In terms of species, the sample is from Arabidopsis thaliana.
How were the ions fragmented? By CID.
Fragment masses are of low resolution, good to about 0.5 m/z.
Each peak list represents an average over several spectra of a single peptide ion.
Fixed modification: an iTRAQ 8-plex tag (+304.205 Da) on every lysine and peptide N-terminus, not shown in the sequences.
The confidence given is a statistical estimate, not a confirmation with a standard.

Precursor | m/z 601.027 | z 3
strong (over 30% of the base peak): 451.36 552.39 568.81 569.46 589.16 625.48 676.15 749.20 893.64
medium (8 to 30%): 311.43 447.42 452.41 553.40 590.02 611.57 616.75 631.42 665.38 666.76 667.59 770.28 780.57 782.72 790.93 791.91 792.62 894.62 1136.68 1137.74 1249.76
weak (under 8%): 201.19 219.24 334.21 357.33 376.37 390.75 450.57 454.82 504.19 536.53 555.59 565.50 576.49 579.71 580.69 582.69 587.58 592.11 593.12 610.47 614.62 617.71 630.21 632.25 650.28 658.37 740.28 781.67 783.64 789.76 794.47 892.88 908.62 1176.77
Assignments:
451.36  y1
552.39  y2
665.38  y3
794.47  y4
908.62  y5
454.82  y5^2
376.37  b1
610.47  b3
780.57  b5
390.75  b5^2
893.64  b6
1136.68  b8
568.81  b8^2
1249.76  b9
625.48  b9^2
676.15  b10^2
447.42  b2 or b6^2
452.41  y1 13C
553.40  y2 13C
781.67  b5 13C
894.62  b6 13C
1137.74  b8 13C
Top candidate: AAYGLINEITK
Estimated probability: 99%
Chemical formula: C68[13C]14H137N19[15N]2O23; Monoisotopic mass: 1800.0607 Da; Intensity explained: 58%; Backbone bonds with an ion: 8 of 10; Order taken from the database: A2-Y3, G4-L5